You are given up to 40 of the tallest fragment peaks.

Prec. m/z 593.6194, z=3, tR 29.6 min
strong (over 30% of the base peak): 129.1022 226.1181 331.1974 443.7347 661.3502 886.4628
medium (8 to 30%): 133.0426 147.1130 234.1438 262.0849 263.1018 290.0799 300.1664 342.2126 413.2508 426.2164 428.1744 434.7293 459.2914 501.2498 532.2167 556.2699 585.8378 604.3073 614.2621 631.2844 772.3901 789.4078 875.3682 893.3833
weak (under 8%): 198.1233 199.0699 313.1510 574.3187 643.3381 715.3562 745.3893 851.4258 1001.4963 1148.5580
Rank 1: C[Carbamidomethyl]EK[GG]VFDPQSDKPSK
Estimated confidence: very strong, 99%
Not ruled out: n/a
Formula: C75H119N21O27S | Calculated mass: 1777.8305 Da | Matched intensity: 90% | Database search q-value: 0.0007 | Organism: Mus musculus | Measured neutral mass: 1777.836 Da | Specificity: one end was not made by the enzyme
Peak identities: y8²⁺ (443.7347) | y6 (661.3502) | y3 (331.1974) | y8 (886.4628) | y1-H2O (129.1022) | PQ internal (226.1181) | b6 (893.3833) | b3 (532.2167) | b4 (631.2844) | y4 (459.2914) | y7-NH3 (772.3901) | y7 (789.4078) | y8-H2O²⁺ (434.7293) | a2 (262.0849) | y1 (147.1130) | b2 (290.0799) | FD internal (263.1018) | K[GG]V internal (342.2126) | b6-H2O (875.3682) | DPQS internal (428.1744) | K[GG]VFD internal (604.3073) | y2 (234.1438) | y9²⁺ (501.2498) | a1 (133.0426) | b4-NH3 (614.2621) | PQSDK internal (556.2699) | PQ-CO internal (198.1233) | y5 (574.3187) | y9 (1001.4963) | y10 (1148.5580) | PQS internal (313.1510) | y6-H2O (643.3381) | y12²⁺ (745.3893)

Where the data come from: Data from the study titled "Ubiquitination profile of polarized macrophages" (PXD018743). Organism(s): Mus musculus. Sample conditions: material: macrophages; treatment: lipopolysaccharide; extract: K-ε-GG ubiquitin remnant peptide enrichment. For digestion, trypsin was used. Fragmentation: HCD; instrument: Q Exactive.